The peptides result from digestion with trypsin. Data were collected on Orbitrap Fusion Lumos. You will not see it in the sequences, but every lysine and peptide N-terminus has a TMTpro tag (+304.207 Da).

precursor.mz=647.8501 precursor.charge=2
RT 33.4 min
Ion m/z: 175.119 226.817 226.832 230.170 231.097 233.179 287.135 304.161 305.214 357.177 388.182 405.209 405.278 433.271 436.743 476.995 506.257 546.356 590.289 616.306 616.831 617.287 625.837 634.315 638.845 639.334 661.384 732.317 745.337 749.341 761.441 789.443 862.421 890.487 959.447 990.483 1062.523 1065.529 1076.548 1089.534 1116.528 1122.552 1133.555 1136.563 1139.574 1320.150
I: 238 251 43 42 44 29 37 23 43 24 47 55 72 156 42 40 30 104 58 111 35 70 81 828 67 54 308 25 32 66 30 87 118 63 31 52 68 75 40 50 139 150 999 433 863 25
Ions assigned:
| m/z | ion |
|---|---|
| 175.119 | y1 |
| 304.161 | y2 |
| 405.209 | y3 |
| 506.257 | y4 |
| 634.315 | y5 |
| 749.341 | y6 |
| 862.421 | y7 |
| 433.271 | b1 |
| 546.356 | b2 |
| 661.384 | b3 |
| 789.443 | b4 |
| 890.487 | b5 |
| 287.135 | y2-17 |
| 388.182 | y3-17 |
| 616.306 | y5-18 |
| 617.287 | y5-17 |
| 732.317 | y6-17 |
| 405.278 | a1 |
| 761.441 | a4 |
| 638.845 | precursor-18^2 |
| 639.334 | precursor-17^2 |
| 231.097 | internal TQ(deam) |
| 357.177 | internal LDQ |
| 305.214 | tag ion |
Suggested sequence: QLDQTTQ(deam)R (0.99)
Formula: C47[13C]7H92N14[15N]2O20
Calculated mass: 1293.6849 Da
Intensity explained: 43%
Bond coverage: 7 of 7